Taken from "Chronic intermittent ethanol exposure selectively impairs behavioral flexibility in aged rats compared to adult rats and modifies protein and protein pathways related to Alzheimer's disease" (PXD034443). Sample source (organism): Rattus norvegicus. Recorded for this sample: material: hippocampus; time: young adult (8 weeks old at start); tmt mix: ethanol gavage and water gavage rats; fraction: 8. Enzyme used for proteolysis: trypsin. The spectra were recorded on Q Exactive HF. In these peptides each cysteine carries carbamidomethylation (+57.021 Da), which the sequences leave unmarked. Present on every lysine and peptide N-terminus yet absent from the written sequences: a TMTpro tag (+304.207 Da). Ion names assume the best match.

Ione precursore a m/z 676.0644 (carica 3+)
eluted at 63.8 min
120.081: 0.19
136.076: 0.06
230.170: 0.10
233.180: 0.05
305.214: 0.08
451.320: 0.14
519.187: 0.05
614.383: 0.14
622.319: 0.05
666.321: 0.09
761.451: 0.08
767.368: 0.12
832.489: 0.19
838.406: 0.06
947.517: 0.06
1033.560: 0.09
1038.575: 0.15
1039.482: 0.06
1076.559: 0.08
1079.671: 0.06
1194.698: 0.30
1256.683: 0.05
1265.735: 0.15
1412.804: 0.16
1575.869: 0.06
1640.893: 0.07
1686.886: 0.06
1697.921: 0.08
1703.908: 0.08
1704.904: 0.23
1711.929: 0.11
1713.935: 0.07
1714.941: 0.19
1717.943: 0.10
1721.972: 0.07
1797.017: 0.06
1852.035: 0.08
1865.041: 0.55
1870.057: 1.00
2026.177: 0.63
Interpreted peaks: 451.320 y1, 614.383 y2, 761.451 y3, 832.489 y4, 947.517 y5, 1076.559 y6, 1079.671 b4, 1194.698 b5, 1265.735 b6, 1412.804 b7, 1575.869 b8, 2026.177 precursor, 120.081 immonium F, 136.076 immonium Y, 305.214 intact tag
Best candidate: NKVEDAFYK
P(correct): 99%
Mods: only the fixed ones | Monoisotopic mass: 2025.1717 Da | Precursor mass error: -0.1 ppm | Matched intensity: 39% | Source protein: Mitochondrial transcription rescue factor 1 (Mtres1, A0A8I6A8Y4) | Residues: 173-181 | Residues the ladder does not order: N1-V3